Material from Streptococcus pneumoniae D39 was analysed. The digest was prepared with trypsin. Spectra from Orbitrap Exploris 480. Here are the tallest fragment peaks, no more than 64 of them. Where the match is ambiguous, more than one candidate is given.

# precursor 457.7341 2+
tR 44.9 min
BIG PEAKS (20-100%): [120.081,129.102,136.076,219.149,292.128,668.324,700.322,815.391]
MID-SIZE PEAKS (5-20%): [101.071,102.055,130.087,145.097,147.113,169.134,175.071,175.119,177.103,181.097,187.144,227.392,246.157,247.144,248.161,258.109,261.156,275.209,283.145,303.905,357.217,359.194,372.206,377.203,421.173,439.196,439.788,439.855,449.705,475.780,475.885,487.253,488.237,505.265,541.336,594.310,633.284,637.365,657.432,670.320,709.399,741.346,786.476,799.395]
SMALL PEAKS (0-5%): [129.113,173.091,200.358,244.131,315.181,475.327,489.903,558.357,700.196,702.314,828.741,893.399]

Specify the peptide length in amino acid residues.
7 residues.

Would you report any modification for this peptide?
None to report.

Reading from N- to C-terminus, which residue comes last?
K = lysine.

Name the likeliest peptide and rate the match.
VFYQETK (confidence 99%)

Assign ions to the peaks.
147.113 [y1] | 248.161 [y2] | 377.203 [y3] | 505.265 [y4] | 668.324 [y5] | 815.391 [y6] | 247.144 [b2] | 129.102 [y1-H2O] | 130.087 [y1-NH3] | 359.194 [y3-H2O] | 487.253 [y4-H2O] | 488.237 [y4-NH3] | 244.131 [y4-H2O(2+)] | 219.149 [a2] | 258.109 [int. QE] | 292.128 [int. YQ] | 421.173 [int. YQE] | 439.196 [int. FYQ] | 101.071 [imm(Q)] | 102.055 [imm(E)] | 120.081 [imm(F)] | 136.076 [imm(Y)]